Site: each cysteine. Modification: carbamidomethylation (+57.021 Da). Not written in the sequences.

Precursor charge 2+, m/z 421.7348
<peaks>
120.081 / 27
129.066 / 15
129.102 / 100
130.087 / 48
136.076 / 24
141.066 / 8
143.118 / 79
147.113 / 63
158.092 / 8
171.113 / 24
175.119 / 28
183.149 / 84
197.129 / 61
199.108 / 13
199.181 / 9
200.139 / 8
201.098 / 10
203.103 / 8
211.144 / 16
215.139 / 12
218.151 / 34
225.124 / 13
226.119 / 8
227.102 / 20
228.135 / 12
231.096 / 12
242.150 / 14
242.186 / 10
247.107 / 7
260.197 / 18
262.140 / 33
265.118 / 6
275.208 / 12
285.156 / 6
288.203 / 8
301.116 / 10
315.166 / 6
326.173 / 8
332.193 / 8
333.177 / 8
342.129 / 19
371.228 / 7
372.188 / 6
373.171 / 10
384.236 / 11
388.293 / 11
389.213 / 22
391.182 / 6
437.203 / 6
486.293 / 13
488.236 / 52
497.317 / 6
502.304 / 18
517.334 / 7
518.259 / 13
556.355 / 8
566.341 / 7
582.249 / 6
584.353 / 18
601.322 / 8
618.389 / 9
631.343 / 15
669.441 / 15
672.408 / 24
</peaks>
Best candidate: AGLLPEDK, 99%
Mods: none; Calculated monoisotopic mass: 841.4545 Da; Error: +0.6 ppm; Matched intensity: 30%; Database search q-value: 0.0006; Order taken from the database: A1-G2
Matched peaks:
<peaks>
120.081 / 27 unknown
129.066 / 15 b2
129.102 / 100 y1-H2O
130.087 / 48 y1-NH3
136.076 / 24 unknown
141.066 / 8 unknown
143.118 / 79 unknown
147.113 / 63 y1
158.092 / 8 unknown
171.113 / 24 unknown
175.119 / 28 unknown
183.149 / 84 unknown
197.129 / 61 unknown
199.108 / 13 unknown
199.181 / 9 unknown
200.139 / 8 unknown
201.098 / 10 unknown
203.103 / 8 unknown
211.144 / 16 unknown
215.139 / 12 unknown
218.151 / 34 unknown
225.124 / 13 unknown
226.119 / 8 unknown
227.102 / 20 unknown
228.135 / 12 unknown
231.096 / 12 unknown
242.150 / 14 b3
242.186 / 10 unknown
247.107 / 7 unknown
260.197 / 18 unknown
262.140 / 33 y2
265.118 / 6 unknown
275.208 / 12 unknown
285.156 / 6 unknown
288.203 / 8 unknown
301.116 / 10 unknown
315.166 / 6 unknown
326.173 / 8 unknown
332.193 / 8 unknown
333.177 / 8 unknown
342.129 / 19 PED internal
371.228 / 7 unknown
372.188 / 6 unknown
373.171 / 10 y3-H2O
384.236 / 11 unknown
388.293 / 11 unknown
389.213 / 22 unknown
391.182 / 6 y3
437.203 / 6 unknown
486.293 / 13 unknown
488.236 / 52 y4
497.317 / 6 unknown
502.304 / 18 unknown
517.334 / 7 unknown
518.259 / 13 unknown
556.355 / 8 unknown
566.341 / 7 unknown
582.249 / 6 unknown
584.353 / 18 unknown
601.322 / 8 y5
618.389 / 9 unknown
631.343 / 15 unknown
669.441 / 15 unknown
672.408 / 24 unknown
</peaks>
Likely co-fragmented peptide: AVGLLGNAK, 2+, precursor 421.76. Ions: b2 171.113, y2 218.151, b3 228.135, y3 332.193, y4 389.213, y7 672.408

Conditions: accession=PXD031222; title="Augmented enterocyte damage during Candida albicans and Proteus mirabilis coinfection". Species in the dataset: Candida albicans and Proteus mirabilis HI4320. Proteolytic enzyme: trypsin. Spectrometer: Q Exactive HF.